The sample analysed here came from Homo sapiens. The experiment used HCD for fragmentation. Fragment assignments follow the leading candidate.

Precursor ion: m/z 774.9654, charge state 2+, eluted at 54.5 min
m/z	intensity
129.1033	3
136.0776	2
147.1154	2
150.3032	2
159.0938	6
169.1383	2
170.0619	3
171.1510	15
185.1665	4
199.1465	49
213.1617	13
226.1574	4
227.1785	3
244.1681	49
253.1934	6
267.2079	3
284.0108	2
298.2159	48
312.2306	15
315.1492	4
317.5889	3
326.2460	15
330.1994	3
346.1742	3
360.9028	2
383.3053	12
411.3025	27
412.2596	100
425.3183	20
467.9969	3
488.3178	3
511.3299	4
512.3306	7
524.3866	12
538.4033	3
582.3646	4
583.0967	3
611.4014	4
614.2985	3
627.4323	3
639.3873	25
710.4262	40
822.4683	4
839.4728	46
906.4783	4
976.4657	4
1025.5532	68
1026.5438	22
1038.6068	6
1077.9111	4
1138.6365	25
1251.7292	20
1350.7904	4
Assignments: 147.1154 y1 +K; 244.1681 y2 +P; 412.2596 y4 +PA; 511.3299 y5 +V; 582.3646 y6 +A; 639.3873 y7 +G; 710.4262 y8 +A; 839.4728 y9 +E; 1025.5532 y10 +W; 1138.6365 y11 +L; 1251.7292 y12 +L; 1350.7904 y13 +V; 199.1465 b2 +VV; 298.2159 b3 +V; 411.3025 b4 +L; 524.3866 b5 +L; 1038.6068 b10; 129.1033 y1-H2O; 226.1574 y2-H2O; 171.1510 a2; 383.3053 a4; 185.1665 internal VL-CO; 213.1617 internal VL; 227.1785 internal LL; 312.2306 internal VVL; 326.2460 internal VLL; 425.3183 internal VVLL; 512.3306 internal VLLW; 159.0938 Imm-W
Interpretation: VVVLLWEAGAVPAPK, probability 0.99
Error: +5.6 ppm; Explained intensity: 87%; Backbone bonds with an ion: 12 of 14; Source protein: Proline-rich acidic protein 1 (PRAP1, Q96NZ9); Protein positions: 11-25; Precursor neutral mass: 1547.916 Da